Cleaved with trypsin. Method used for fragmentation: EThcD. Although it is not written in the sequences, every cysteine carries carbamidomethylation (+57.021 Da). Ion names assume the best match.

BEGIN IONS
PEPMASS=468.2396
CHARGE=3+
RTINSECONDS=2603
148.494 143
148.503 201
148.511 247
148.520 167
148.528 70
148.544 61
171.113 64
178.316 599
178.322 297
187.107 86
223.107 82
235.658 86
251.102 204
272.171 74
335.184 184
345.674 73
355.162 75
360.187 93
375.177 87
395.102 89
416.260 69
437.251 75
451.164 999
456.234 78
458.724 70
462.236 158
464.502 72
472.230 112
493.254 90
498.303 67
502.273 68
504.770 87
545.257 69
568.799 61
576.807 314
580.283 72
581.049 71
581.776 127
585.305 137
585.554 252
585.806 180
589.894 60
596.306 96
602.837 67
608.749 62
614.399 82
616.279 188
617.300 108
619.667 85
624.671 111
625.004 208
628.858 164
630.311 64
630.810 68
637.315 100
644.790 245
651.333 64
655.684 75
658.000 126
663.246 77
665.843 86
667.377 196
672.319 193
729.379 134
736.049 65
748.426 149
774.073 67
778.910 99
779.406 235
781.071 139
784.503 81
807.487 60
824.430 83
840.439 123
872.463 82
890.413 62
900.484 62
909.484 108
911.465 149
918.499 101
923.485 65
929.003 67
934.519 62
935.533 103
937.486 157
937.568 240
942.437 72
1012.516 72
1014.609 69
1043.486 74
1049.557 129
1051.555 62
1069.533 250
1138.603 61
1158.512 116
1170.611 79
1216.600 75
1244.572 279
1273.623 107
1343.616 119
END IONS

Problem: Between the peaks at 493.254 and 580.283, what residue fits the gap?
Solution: The gap is 87.029, which matches serine (S), residue mass 87.032.

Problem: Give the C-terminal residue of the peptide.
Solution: K (lysine).

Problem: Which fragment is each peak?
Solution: {"596.31": "y6", "937.49": "y9 +PML", "576.81": "y11 2+ +SK", "335.18": "z3 +FGK", "493.25": "z5 +TG", "580.28": "z6 +S", "1049.56": "z10", "568.80": "z11 2+ +S", "251.10": "b2 +SY", "355.16": "c3 +SYS", "824.43": "c7", "911.47": "c8 +S", "456.23": "c8 2+", "1012.52": "c9 +T", "1069.53": "c10 +G", "1216.60": "c11 +F", "1273.62": "c12 +G", "637.32": "c12 2+", "187.11": "y2-NH3", "223.11": "a2", "462.24": "precursor-H2O 3+"}

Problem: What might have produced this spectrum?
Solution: SYSKPMLSTGFGK
Match probability: 99%

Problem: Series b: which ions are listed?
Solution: b2.